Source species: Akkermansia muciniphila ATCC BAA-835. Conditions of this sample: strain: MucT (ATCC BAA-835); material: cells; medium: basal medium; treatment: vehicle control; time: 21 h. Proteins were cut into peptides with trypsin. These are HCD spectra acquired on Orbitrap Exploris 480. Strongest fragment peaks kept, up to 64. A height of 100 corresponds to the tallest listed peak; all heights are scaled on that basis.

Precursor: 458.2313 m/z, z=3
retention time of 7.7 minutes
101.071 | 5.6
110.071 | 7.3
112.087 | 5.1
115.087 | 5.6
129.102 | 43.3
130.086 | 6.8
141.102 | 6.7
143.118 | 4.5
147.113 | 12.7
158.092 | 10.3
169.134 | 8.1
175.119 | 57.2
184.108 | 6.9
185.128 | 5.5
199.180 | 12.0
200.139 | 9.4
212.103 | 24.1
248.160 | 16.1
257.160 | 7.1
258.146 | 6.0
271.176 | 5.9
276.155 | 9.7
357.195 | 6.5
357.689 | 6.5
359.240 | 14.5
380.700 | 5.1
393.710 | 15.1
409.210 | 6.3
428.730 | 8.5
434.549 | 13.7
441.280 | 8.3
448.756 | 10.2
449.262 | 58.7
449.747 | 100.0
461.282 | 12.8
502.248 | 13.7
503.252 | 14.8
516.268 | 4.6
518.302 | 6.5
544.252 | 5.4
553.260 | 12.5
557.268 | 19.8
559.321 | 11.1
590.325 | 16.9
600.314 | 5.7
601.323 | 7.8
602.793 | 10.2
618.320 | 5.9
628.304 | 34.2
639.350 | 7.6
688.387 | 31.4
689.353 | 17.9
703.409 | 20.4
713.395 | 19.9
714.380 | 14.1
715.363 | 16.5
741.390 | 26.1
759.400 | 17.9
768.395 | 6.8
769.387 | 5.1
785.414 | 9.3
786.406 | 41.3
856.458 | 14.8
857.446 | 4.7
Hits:
1. APVETDEQRAEK	90%
Mods: none
Elemental formula: C56H93N17O23
Calculated monoisotopic mass: 1371.6630 Da
Bond coverage: 6 of 11
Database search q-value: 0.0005
Protein match: Tetratricopeptide TPR_2 repeat protein (Amuc_0544, B2UP12)
Location: 777-788
Protein's organism: Akkermansia muciniphila
Observed mass: 1371.672 Da
Order taken from the database: E4-D6, E7-A10
Peak assignments:
m/z 101.07: imm(Q)
m/z 112.09: imm(R-NH3)
m/z 129.10: y1-H2O
m/z 130.09: y1-NH3
m/z 141.10: a2
m/z 147.11: y1
m/z 258.15: y2-H2O
m/z 276.16: y2
m/z 380.70: y6++
m/z 434.55: y11+++
m/z 544.25: y9-H2O++
m/z 553.26: y9++
m/z 602.79: y10++
Likely also present: RAEAEAIR (2+), giving y1 175.12, y3 359.24, b5 557.27, y5 559.32, b6 628.30, b7 741.39, y7 759.40